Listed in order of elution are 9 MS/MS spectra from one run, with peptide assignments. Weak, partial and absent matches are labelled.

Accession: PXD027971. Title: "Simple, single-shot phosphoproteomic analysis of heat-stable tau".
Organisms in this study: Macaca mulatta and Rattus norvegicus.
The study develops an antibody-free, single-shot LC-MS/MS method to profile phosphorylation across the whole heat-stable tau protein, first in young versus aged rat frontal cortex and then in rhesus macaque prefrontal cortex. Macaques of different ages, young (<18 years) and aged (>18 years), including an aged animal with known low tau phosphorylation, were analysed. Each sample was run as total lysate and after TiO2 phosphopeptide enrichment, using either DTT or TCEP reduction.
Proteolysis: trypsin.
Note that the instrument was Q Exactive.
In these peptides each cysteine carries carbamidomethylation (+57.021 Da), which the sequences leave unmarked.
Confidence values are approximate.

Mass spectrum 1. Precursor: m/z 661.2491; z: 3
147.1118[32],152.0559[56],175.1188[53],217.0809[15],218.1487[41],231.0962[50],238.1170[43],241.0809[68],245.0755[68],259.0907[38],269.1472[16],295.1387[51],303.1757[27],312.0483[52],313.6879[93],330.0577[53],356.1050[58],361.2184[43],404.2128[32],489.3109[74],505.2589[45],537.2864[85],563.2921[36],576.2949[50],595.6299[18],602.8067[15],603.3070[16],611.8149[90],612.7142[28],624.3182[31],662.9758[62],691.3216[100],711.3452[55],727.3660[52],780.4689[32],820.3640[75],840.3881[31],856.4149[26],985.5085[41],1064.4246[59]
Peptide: VSEHS[Phospho]S[Phospho]PEEESSPHQR, 0.55; else VS[Phospho]EHSS[Phospho]PEEESSPHQR, 0.30; else VS[Phospho]EHS[Phospho]SPEEESSPHQR, 0.05
Same sequence; the site is what is uncertain.
From protein: Protein phosphatase 1 regulatory subunit 1B (Ppp1r1b, Q6J4I0)
Fragment matches, taking the likeliest candidate:
147.1118[32] <none>,152.0559[56] <none>,175.1188[53] <y1>,217.0809[15] <none>,218.1487[41] <none>,231.0962[50] <none>,238.1170[43] <none>,241.0809[68] <none>,245.0755[68] <none>,259.0907[38] <none>,269.1472[16] <y4^2>,295.1387[51] <none>,303.1757[27] <y2>,312.0483[52] <none>,313.6879[93] <none>,330.0577[53] <none>,356.1050[58] <none>,361.2184[43] <none>,404.2128[32] <none>,489.3109[74] <none>,505.2589[45] <none>,537.2864[85] <y4>,563.2921[36] <none>,576.2949[50] <none>,595.6299[18] <none>,602.8067[15] <none>,603.3070[16] <none>,611.8149[90] <none>,612.7142[28] <none>,624.3182[31] <y5>,662.9758[62] <none>,691.3216[100] <none>,711.3452[55] <y6>,727.3660[52] <none>,780.4689[32] <none>,820.3640[75] <none>,840.3881[31] <y7>,856.4149[26] <none>,985.5085[41] <none>,1064.4246[59] <none>

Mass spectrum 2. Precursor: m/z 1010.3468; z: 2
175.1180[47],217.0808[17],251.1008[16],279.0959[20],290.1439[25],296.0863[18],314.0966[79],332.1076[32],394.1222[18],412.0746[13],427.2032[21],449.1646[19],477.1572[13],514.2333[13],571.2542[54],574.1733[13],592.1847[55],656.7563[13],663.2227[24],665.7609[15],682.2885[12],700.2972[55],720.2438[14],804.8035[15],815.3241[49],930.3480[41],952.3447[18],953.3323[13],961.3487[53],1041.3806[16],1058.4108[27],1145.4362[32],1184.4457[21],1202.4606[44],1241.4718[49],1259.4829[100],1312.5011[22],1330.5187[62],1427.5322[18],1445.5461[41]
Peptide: S[Phospho]EDYDAGGSQDDEGSHDR, 0.99
Modified residues: phosphorylation on S1 | Residues the ladder does not order: S1-D3
Fragment matches:
175.1180[47] <y1>,217.0808[17] <none>,251.1008[16] <DY-28 internal>,279.0959[20] <DY internal>,290.1439[25] <y2>,296.0863[18] <none>,314.0966[79] <b3-98>,332.1076[32] <none>,394.1222[18] <DYD internal>,412.0746[13] <b3>,427.2032[21] <y3>,449.1646[19] <none>,477.1572[13] <b4-98>,514.2333[13] <y4>,571.2542[54] <y5>,574.1733[13] <none>,592.1847[55] <b5-98>,656.7563[13] <y13-18^2>,663.2227[24] <b6-98>,665.7609[15] <y13^2>,682.2885[12] <y6-18>,700.2972[55] <y6>,720.2438[14] <b7-98>,804.8035[15] <y15^2>,815.3241[49] <y7>,930.3480[41] <y8>,952.3447[18] <none>,953.3323[13] <none>,961.3487[53] <parent-98^2>,1041.3806[16] <y9-17>,1058.4108[27] <y9>,1145.4362[32] <y10>,1184.4457[21] <y11-18>,1202.4606[44] <y11>,1241.4718[49] <y12-18>,1259.4829[100] <y12>,1312.5011[22] <y13-18>,1330.5187[62] <y13>,1427.5322[18] <y14-18>,1445.5461[41] <y14>

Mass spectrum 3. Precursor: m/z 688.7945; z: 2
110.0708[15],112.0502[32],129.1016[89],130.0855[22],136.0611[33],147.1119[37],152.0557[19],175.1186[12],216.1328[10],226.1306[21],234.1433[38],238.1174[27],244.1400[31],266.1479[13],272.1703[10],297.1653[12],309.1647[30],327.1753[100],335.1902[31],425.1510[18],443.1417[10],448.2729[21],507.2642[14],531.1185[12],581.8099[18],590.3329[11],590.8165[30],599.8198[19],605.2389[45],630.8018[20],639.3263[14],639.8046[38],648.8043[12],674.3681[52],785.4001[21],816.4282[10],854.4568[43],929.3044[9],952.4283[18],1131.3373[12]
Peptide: RST[Phospho]PT[Phospho]PELTSK, 0.70; else RS[Phospho]TPT[Phospho]PELTSK, 0.30
Same sequence; the site is what is uncertain.
From protein: SH3-containing GRB2-like protein 3-interacting protein 1 (Sgip1, P0DJJ3)
Fragment matches, taking the likeliest candidate:
110.0708[15] <none>,112.0502[32] <none>,129.1016[89] <y1-18>,130.0855[22] <y1-17>,136.0611[33] <none>,147.1119[37] <y1>,152.0557[19] <none>,175.1186[12] <none>,216.1328[10] <y2-18>,226.1306[21] <b2-18>,234.1433[38] <y2>,238.1174[27] <none>,244.1400[31] <b2>,266.1479[13] <none>,272.1703[10] <none>,297.1653[12] <none>,309.1647[30] <none>,327.1753[100] <b3-98>,335.1902[31] <y3>,425.1510[18] <b3>,443.1417[10] <none>,448.2729[21] <y4>,507.2642[14] <none>,531.1185[12] <none>,581.8099[18] <none>,590.3329[11] <none>,590.8165[30] <none>,599.8198[19] <none>,605.2389[45] <b5-98>,630.8018[20] <none>,639.3263[14] <none>,639.8046[38] <parent-98^2>,648.8043[12] <none>,674.3681[52] <y6>,785.4001[21] <none>,816.4282[10] <none>,854.4568[43] <y8-98>,929.3044[9] <b7>,952.4283[18] <y8>,1131.3373[12] <none>

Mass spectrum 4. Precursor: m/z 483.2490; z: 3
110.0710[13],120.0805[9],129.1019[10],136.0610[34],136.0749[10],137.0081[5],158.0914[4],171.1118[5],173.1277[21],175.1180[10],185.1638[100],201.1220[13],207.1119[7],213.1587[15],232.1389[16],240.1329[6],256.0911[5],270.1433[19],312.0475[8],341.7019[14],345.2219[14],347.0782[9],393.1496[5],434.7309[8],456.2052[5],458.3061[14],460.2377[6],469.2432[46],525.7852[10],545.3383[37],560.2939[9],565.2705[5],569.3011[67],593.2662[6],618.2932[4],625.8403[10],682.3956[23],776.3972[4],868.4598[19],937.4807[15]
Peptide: VISLS[Phospho]GEHSIIGR, 0.99
Modified residues: phosphorylation on S5 | Residues the ladder does not order: V1-I2, S3-S5, G6-E7
Fragment matches:
110.0710[13] <imm(H)>,120.0805[9] <none>,129.1019[10] <none>,136.0610[34] <none>,136.0749[10] <none>,137.0081[5] <none>,158.0914[4] <y1-17>,171.1118[5] <IG internal>,173.1277[21] <IS-28 internal>,175.1180[10] <y1>,185.1638[100] <a2>,201.1220[13] <IS internal>,207.1119[7] <none>,213.1587[15] <b2>,232.1389[16] <y2>,240.1329[6] <none>,256.0911[5] <none>,270.1433[19] <none>,312.0475[8] <none>,341.7019[14] <y6^2>,345.2219[14] <y3>,347.0782[9] <none>,393.1496[5] <none>,434.7309[8] <y8^2>,456.2052[5] <none>,458.3061[14] <y4>,460.2377[6] <none>,469.2432[46] <y9-98^2>,525.7852[10] <y10-98^2>,545.3383[37] <y5>,560.2939[9] <none>,565.2705[5] <none>,569.3011[67] <y11-98^2>,593.2662[6] <none>,618.2932[4] <y11^2>,625.8403[10] <y12-98^2>,682.3956[23] <y6>,776.3972[4] <none>,868.4598[19] <y8>,937.4807[15] <y9-98>

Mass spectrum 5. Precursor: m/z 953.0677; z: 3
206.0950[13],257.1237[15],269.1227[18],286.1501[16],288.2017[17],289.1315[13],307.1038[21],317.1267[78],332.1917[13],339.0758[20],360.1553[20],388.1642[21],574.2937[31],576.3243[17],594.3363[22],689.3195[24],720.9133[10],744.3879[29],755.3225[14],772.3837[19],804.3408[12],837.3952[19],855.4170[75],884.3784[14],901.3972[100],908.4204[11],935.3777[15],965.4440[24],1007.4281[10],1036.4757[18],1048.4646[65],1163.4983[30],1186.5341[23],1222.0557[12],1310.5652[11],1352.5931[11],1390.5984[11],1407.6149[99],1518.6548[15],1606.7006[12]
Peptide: MGQAGSTIS[Phospho]NSHAQPFDFPDDNQNAK, 0.55; else MGQAGSTISNS[Phospho]HAQPFDFPDDNQNAK, 0.35; else MGQAGS[Phospho]TISNSHAQPFDFPDDNQNAK, 0.05
Same sequence; the site is what is uncertain.
From protein: Gap junction alpha-1 protein (Gja1, P08050)
Fragment matches, taking the likeliest candidate:
206.0950[13] <none>,257.1237[15] <GQA internal>,269.1227[18] <none>,286.1501[16] <none>,288.2017[17] <none>,289.1315[13] <a3>,307.1038[21] <none>,317.1267[78] <b3>,332.1917[13] <y3>,339.0758[20] <none>,360.1553[20] <PFD internal>,388.1642[21] <b4>,574.2937[31] <y5>,576.3243[17] <none>,594.3363[22] <none>,689.3195[24] <y6>,720.9133[10] <none>,744.3879[29] <none>,755.3225[14] <none>,772.3837[19] <none>,804.3408[12] <y7>,837.3952[19] <none>,855.4170[75] <none>,884.3784[14] <y8-17>,901.3972[100] <y8>,908.4204[11] <none>,935.3777[15] <none>,965.4440[24] <none>,1007.4281[10] <y18-98^2>,1036.4757[18] <none>,1048.4646[65] <y9>,1163.4983[30] <y10>,1186.5341[23] <y22-98^2>,1222.0557[12] <y23-98^2>,1310.5652[11] <y11>,1352.5931[11] <b14-98>,1390.5984[11] <y12-17>,1407.6149[99] <y12>,1518.6548[15] <y13-17>,1606.7006[12] <y14>

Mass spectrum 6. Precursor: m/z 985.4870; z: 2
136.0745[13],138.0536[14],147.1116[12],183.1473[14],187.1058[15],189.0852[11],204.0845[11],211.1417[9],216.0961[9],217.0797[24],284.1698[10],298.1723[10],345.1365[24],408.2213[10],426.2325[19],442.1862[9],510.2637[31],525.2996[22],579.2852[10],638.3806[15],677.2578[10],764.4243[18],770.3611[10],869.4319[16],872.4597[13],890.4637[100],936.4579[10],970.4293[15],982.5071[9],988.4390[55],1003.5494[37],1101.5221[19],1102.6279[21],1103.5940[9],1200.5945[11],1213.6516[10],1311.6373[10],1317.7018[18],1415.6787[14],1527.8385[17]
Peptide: SEQPLSQVLPTLS[Phospho]PEHK, 0.99
Modified residues: phosphorylation on S13 | From protein: Serine/arginine repetitive matrix 2 (Srrm2, A0A8I6A2Y2) | Residues the ladder does not order: S1-E2, S6-Q7, P10-L12, P14-E15
Fragment matches:
136.0745[13] <none>,138.0536[14] <none>,147.1116[12] <y1>,183.1473[14] <PL-28 internal>,187.1058[15] <none>,189.0852[11] <a2>,204.0845[11] <none>,211.1417[9] <PL internal>,216.0961[9] <SQ internal>,217.0797[24] <b2>,284.1698[10] <y2>,298.1723[10] <PLS internal>,345.1365[24] <b3>,408.2213[10] <none>,426.2325[19] <QPLS internal>,442.1862[9] <b4>,510.2637[31] <y4>,525.2996[22] <PLSQV internal>,579.2852[10] <y5-98>,638.3806[15] <PLSQVL internal>,677.2578[10] <y5>,764.4243[18] <y14-98^2>,770.3611[10] <b7>,869.4319[16] <b8>,872.4597[13] <none>,890.4637[100] <y8-98>,936.4579[10] <none>,970.4293[15] <y8-18>,982.5071[9] <b9>,988.4390[55] <y8>,1003.5494[37] <y9-98>,1101.5221[19] <y9>,1102.6279[21] <none>,1103.5940[9] <none>,1200.5945[11] <y10>,1213.6516[10] <none>,1311.6373[10] <none>,1317.7018[18] <y12-98>,1415.6787[14] <y12>,1527.8385[17] <y14-98>

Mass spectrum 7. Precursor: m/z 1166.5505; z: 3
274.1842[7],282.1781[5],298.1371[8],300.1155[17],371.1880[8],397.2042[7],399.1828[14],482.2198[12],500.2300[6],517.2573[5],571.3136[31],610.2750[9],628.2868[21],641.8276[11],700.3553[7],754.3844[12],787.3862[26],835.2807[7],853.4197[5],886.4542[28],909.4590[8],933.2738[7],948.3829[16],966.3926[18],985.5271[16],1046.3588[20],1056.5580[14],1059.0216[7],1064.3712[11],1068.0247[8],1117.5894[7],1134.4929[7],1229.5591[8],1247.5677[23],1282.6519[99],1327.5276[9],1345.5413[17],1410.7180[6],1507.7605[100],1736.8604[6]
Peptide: EESTET[Phospho]PDIPAIPSDVTQPQPEAVVSEPAEVR, 0.45; else EES[Phospho]TETPDIPAIPSDVTQPQPEAVVSEPAEVR, 0.30; else EEST[Phospho]ETPDIPAIPSDVTQPQPEAVVSEPAEVR, 0.15
Same sequence; the site is what is uncertain.
From protein: Microtubule-associated protein 2 (Map2, P15146)
Fragment matches, taking the likeliest candidate:
274.1842[7] <y2>,282.1781[5] <IPA internal>,298.1371[8] <PEA internal>,300.1155[17] <PSD internal>,371.1880[8] <none>,397.2042[7] <DIPA internal>,399.1828[14] <PSDV internal>,482.2198[12] <none>,500.2300[6] <PSDVT internal>,517.2573[5] <none>,571.3136[31] <y5>,610.2750[9] <none>,628.2868[21] <PSDVTQ internal>,641.8276[11] <y12^2>,700.3553[7] <y6>,754.3844[12] <y14^2>,787.3862[26] <y7>,835.2807[7] <none>,853.4197[5] <none>,886.4542[28] <y8>,909.4590[8] <y17-18^2>,933.2738[7] <none>,948.3829[16] <none>,966.3926[18] <none>,985.5271[16] <y9>,1046.3588[20] <none>,1056.5580[14] <y10>,1059.0216[7] <y20-18^2>,1064.3712[11] <b9-18>,1068.0247[8] <y20^2>,1117.5894[7] <none>,1134.4929[7] <none>,1229.5591[8] <none>,1247.5677[23] <none>,1282.6519[99] <y12>,1327.5276[9] <none>,1345.5413[17] <b12-18>,1410.7180[6] <y13>,1507.7605[100] <y14>,1736.8604[6] <y16>

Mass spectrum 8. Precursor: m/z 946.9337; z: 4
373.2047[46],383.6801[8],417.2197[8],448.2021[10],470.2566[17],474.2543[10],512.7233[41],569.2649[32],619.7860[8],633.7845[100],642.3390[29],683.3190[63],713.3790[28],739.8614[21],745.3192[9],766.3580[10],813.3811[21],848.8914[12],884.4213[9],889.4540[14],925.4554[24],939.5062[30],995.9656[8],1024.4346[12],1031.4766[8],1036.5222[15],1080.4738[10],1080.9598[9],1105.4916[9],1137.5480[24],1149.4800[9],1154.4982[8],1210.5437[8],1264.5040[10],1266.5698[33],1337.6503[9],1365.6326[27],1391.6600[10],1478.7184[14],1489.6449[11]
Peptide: RPYPHDEELEVLM[Oxidation]AAEAQAEPKDGS[Phospho]PDAPATPEK, 0.99
Modified residues: oxidation on M13 and phosphorylation on S25 | From protein: Microtubule-associated protein 2 (Map2, P15146) | Residues the ladder does not order: R1-Y3, P4-D6, E16-E20, P21-K22, G24-S25, P26-D27, P29-A30, P32-K34
Fragment matches:
373.2047[46] <y3>,383.6801[8] <b6^2>,417.2197[8] <b3>,448.2021[10] <b7^2>,470.2566[17] <none>,474.2543[10] <y4>,512.7233[41] <b8^2>,569.2649[32] <b9^2>,619.7860[8] <none>,633.7845[100] <b10^2>,642.3390[29] <y6>,683.3190[63] <b11^2>,713.3790[28] <y7>,739.8614[21] <b12^2>,745.3192[9] <y14^2>,766.3580[10] <b6>,813.3811[21] <b13^2>,848.8914[12] <b14^2>,884.4213[9] <b15^2>,889.4540[14] <none>,925.4554[24] <y9>,939.5062[30] <none>,995.9656[8] <y20-98^2>,1024.4346[12] <b8>,1031.4766[8] <y21-98^2>,1036.5222[15] <none>,1080.4738[10] <y21^2>,1080.9598[9] <none>,1105.4916[9] <none>,1137.5480[24] <none>,1149.4800[9] <y11>,1154.4982[8] <none>,1210.5437[8] <y23^2>,1264.5040[10] <y12>,1266.5698[33] <b10>,1337.6503[9] <none>,1365.6326[27] <b11>,1391.6600[10] <y14-98>,1478.7184[14] <b12>,1489.6449[11] <y14>

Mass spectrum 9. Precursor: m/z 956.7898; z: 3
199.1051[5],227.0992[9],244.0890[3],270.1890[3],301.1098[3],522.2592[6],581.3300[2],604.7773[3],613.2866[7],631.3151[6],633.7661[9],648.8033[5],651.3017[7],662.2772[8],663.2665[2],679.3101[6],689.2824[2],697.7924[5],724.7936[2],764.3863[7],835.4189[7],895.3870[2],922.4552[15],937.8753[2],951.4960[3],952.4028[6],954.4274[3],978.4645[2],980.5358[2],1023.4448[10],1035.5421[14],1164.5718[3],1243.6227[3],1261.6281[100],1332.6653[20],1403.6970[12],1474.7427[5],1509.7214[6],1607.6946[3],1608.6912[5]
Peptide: RLS[Phospho]LESEGANEGAAAAPELSALEEAFR, 0.98
Modified residues: phosphorylation on S3 | From protein: Tubulin polymerization-promoting protein (Tppp, D3ZQL7) | Residues the ladder does not order: R1-L2, S3-E5, S6-E7, N10-E11, E24-R27
Fragment matches:
199.1051[5] <PE-28 internal>,227.0992[9] <PE internal>,244.0890[3] <NE internal>,270.1890[3] <b2>,301.1098[3] <NEG internal>,522.2592[6] <y4>,581.3300[2] <b5-98>,604.7773[3] <none>,613.2866[7] <b12-98^2>,631.3151[6] <y11^2>,633.7661[9] <b11^2>,648.8033[5] <b13-98^2>,651.3017[7] <y5>,662.2772[8] <b12^2>,663.2665[2] <none>,679.3101[6] <b5>,689.2824[2] <b13-17^2>,697.7924[5] <b13^2>,724.7936[2] <b14-17^2>,764.3863[7] <y6>,835.4189[7] <y7>,895.3870[2] <b7>,922.4552[15] <y8>,937.8753[2] <none>,951.4960[3] <none>,952.4028[6] <b8>,954.4274[3] <none>,978.4645[2] <y20-18^2>,980.5358[2] <none>,1023.4448[10] <b9>,1035.5421[14] <y9>,1164.5718[3] <y10>,1243.6227[3] <y11-18>,1261.6281[100] <y11>,1332.6653[20] <y12>,1403.6970[12] <y13>,1474.7427[5] <y14>,1509.7214[6] <b16-98>,1607.6946[3] <b16>,1608.6912[5] <b16 M+1>